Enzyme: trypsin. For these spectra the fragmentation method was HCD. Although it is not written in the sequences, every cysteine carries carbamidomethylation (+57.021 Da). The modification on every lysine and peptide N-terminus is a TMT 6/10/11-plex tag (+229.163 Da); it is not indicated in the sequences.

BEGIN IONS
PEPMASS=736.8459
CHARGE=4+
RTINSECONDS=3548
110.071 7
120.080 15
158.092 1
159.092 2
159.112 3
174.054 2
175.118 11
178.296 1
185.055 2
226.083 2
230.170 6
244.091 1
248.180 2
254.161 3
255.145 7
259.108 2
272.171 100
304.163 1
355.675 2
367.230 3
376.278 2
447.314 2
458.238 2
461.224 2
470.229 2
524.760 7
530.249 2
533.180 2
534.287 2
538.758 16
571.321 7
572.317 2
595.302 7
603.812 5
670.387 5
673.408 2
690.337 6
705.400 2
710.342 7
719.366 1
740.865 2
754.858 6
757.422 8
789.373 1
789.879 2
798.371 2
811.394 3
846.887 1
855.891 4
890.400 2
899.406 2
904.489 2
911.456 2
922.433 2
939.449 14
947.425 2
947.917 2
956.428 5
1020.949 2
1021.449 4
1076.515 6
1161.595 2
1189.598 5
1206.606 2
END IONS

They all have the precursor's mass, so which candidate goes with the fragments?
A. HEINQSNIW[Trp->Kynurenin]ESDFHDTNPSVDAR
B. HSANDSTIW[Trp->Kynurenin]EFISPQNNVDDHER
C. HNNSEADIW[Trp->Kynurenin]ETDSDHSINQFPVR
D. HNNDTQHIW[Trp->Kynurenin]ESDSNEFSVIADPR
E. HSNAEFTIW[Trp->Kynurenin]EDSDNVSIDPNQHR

Option D: HNNDTQHIW[Trp->Kynurenin]ESDSNEFSVIADPR.

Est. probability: 90%
Labelled peaks: 110.071 (immonium H), 120.080 (immonium F), 158.092 (y1-NH3+), 159.092 (immonium W), 175.118 (y1+), 226.083 (internal NE-H2O), 230.170 (whole tag), 244.091 (internal NE), 254.161 (y2-H2O+), 255.145 (y2-NH3+), 272.171 (y2+), 355.675 (b4++), 367.230 (b1+), 458.238 (y4+), 461.224 (b6-H2O++), 470.229 (b6++), 530.249 (b7-NH3++), 538.758 (b7++), 571.321 (y5+), 595.302 (b8++), 670.387 (y6+), 690.337 (b9++), 710.342 (b4+), 754.858 (b10++), 757.422 (y7+), 789.373 (b11-H2O++), 789.879 (b11-H2O++ isotope), 798.371 (b11++), 811.394 (b5+), 846.887 (b12-H2O++), 855.891 (b12++), 890.400 (b13-H2O++), 899.406 (b13++), 904.489 (y8+), 911.456 (a6+), 922.433 (b6-NH3+), 939.449 (b6+), 947.425 (b14-H2O++), 947.917 (b14-NH3++), 956.428 (b14++), 1020.949 (b15++), 1021.449 (b15++ isotope), 1076.515 (b7+), 1161.595 (a8+), 1189.598 (b8+)